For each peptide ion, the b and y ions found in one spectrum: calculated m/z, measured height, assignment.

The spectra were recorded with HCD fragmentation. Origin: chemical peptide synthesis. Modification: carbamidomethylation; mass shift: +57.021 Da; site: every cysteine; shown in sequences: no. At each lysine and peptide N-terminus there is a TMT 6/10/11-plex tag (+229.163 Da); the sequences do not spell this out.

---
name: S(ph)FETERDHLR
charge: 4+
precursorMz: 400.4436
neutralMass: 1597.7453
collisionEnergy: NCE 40
ms2:
  175.1190: 100  # y1
  213.1346: 9  # y3^2
  270.6481: 3  # y4^2
  288.2030: 29  # y2
  309.4983: 1  # y7^3
  348.6986: 14  # y5^2
  397.1686: 13  # b1
  413.2199: 16  # y6^2
  425.2619: 47  # y3
  463.7438: 36  # y7^2
  528.2651: 6  # y8^2
  540.2889: 11  # y4

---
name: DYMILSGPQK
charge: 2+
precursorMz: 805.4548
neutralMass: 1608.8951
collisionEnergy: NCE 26
ms2:
  345.1971: 57  # b1
  376.2757: 41  # y1
  504.3343: 4  # y2
  508.2605: 33  # b2
  601.3871: 43  # y3
  639.3010: 73  # b3
  658.4086: 72  # y4
  745.4406: 100  # y5
  752.3850: 91  # b4
  858.5247: 87  # y6
  865.4691: 74  # b5
  952.5011: 47  # b6
  971.6087: 35  # y7
  1009.5226: 23  # b7
  1102.6492: 26  # y8
  1234.6339: 14  # b9
  1265.7125: 33  # y9

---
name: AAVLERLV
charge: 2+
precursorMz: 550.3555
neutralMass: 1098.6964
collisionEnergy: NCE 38
ms2:
  118.0863: 4  # y1
  231.1703: 18  # y2
  301.2073: 25  # b1
  372.2444: 25  # b2
  387.2714: 38  # y3
  435.2740: 100  # b6^2
  471.3128: 71  # b3
  491.8160: 11  # b7^2
  516.3140: 6  # y4
  584.3969: 60  # b4
  629.3981: 12  # y5
  713.4395: 61  # b5
  728.4665: 11  # y6
  799.5036: 27  # y7

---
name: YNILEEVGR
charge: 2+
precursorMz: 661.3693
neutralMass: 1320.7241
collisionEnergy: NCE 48
ms2:
  175.1190: 66  # y1
  232.1404: 19  # y2
  331.2088: 44  # y3
  393.2336: 37  # b1
  460.2514: 19  # y4
  507.2765: 100  # b2
  589.2940: 7  # y5
  620.3605: 57  # b3
  702.3781: 8  # y6
  733.4446: 22  # b4
  815.4622: 5  # y7
  862.4872: 17  # b5
  929.5051: 6  # y8
  991.5298: 4  # b6

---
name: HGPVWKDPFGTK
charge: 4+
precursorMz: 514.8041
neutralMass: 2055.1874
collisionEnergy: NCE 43
ms2:
  184.1182: 14  # b1^2
  212.6289: 17  # b2^2
  239.1653: 2  # y2^2
  261.1553: 20  # b3^2
  310.6895: 12  # b4^2
  367.2291: 31  # b1
  376.2757: 38  # y1
  388.5745: 6  # b6^3
  389.7367: 4  # y5^2
  403.7292: 2  # b5^2
  424.2506: 100  # b2
  426.9168: 13  # b7^3
  459.2677: 2  # b8^3
  477.3234: 18  # y2
  521.3033: 2  # b3
  534.3448: 73  # y3
  582.3581: 6  # b6^2
  620.3718: 24  # b4
  625.8791: 7  # y7^2
  639.8716: 28  # b7^2
  681.4133: 19  # y4
  718.9188: 4  # y8^2
  768.4529: 1  # y9^2
  778.4661: 21  # y5
  806.4510: 1  # b5
  893.4930: 2  # y6